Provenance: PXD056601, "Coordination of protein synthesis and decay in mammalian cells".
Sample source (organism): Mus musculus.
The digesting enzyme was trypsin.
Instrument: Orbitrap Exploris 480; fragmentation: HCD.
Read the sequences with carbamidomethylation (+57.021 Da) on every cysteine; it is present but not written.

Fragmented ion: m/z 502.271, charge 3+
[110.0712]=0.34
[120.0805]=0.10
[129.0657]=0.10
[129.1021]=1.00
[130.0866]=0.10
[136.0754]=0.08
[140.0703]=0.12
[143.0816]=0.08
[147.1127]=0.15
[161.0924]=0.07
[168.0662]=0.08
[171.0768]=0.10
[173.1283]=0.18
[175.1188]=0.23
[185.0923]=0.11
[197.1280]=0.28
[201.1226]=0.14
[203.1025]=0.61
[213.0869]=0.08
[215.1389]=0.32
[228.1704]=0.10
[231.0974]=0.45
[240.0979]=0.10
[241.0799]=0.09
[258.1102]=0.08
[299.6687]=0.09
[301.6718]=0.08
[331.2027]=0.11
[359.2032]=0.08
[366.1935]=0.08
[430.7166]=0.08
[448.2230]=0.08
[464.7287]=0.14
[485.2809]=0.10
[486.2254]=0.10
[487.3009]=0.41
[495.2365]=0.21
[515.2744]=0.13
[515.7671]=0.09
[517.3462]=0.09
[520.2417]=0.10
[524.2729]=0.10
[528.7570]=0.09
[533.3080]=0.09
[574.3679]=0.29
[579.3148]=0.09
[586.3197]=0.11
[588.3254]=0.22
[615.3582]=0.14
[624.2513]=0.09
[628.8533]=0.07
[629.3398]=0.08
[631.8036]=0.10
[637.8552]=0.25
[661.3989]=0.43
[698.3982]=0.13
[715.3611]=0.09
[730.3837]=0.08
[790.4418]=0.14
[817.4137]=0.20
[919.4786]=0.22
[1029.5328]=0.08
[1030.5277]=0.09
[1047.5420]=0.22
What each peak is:
y1	147.1127
y4	517.3462
y5	574.3679
y6	661.3989
y6²⁺	331.2027
y7	790.4418
y8	919.4786
y9	1047.5420
y9²⁺	524.2729
y10²⁺	588.3254
y11²⁺	637.8552
b2	231.0974
b5	586.3197
b6	715.3611
y1-H2O	129.1021
y1-NH3	130.0866
y9-H2O	1029.5328
y9-H2O²⁺	515.2744
y10-H2O²⁺	579.3148
y11-H2O²⁺	628.8533
y11-NH3²⁺	629.3398
b2-H2O	213.0869
a2	203.1025
internal TL-H2O	197.1280
internal TL	215.1389
internal VK	228.1704
internal QE-H2O	240.0979
internal QE	258.1102
y9-H2O iso1	1030.5277
Plausible peptides: {"TEVKQEESGTLRK": "firm, 99%"}
Elemental formula: C62H109N19O24
Explained intensity: 58%
Backbone bonds with an ion: 9 of 12
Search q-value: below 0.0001
From protein: DNA ligase 1 (Lig1, P37913)
Protein's organism: Mus musculus
Stretches of unproven order: T1-E2, T10-R12